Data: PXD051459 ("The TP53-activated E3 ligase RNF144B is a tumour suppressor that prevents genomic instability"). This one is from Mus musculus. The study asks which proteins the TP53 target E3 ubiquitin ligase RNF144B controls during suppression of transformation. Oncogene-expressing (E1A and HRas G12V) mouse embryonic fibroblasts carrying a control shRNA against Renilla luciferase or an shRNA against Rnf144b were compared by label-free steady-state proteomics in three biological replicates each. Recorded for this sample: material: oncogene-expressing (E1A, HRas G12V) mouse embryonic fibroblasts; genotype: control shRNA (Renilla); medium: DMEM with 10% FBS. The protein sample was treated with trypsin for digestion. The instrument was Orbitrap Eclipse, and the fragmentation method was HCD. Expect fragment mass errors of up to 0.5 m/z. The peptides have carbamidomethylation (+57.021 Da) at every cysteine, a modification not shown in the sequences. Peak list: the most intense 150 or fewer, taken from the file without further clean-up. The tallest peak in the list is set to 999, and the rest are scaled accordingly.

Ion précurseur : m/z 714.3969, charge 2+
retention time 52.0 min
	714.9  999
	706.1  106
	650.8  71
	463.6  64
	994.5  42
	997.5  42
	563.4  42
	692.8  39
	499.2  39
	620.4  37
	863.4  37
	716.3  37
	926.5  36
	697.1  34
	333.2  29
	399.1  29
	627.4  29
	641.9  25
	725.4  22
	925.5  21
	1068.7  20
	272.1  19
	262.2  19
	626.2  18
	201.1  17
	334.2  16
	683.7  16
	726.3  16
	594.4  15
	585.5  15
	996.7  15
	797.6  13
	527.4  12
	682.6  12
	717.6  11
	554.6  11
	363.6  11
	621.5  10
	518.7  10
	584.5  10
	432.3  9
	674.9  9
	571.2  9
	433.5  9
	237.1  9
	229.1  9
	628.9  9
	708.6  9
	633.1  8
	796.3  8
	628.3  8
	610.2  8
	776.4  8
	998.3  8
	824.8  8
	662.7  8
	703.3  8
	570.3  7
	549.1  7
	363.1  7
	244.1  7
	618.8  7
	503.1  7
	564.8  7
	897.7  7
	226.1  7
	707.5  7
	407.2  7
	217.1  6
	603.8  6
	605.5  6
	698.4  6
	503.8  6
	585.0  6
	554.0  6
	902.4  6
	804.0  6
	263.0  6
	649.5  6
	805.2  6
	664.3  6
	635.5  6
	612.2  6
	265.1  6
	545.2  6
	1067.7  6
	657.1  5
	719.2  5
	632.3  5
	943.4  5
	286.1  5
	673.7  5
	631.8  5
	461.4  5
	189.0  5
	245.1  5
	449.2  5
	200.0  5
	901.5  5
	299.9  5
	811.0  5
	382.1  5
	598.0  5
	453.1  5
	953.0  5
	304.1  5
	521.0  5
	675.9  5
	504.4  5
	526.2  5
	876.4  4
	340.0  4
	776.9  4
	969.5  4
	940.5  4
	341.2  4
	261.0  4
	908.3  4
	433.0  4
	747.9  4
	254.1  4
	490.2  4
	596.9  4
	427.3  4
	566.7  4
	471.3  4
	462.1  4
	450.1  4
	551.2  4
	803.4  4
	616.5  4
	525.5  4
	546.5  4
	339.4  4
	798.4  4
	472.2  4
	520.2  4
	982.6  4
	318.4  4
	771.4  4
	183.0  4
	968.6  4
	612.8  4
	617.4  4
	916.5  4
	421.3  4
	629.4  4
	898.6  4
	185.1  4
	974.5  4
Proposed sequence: RDAALVVAEAVADK - 0.99
Mods: none | Chemical formula: C61H106N18O21 | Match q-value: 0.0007 | From protein: Ran GTPase-activating protein 1 (Rangap1, P46061)
Identified fragments:
254.1  b2-H2O
262.2  y2
272.1  b2
333.2  y3
432.3  y4
626.2  b6
627.4  y13-H2O²⁺
632.3  y6
725.4  b7
901.5  y9
925.5  b9
997.5  y10-NH3
998.3  y10-NH3+i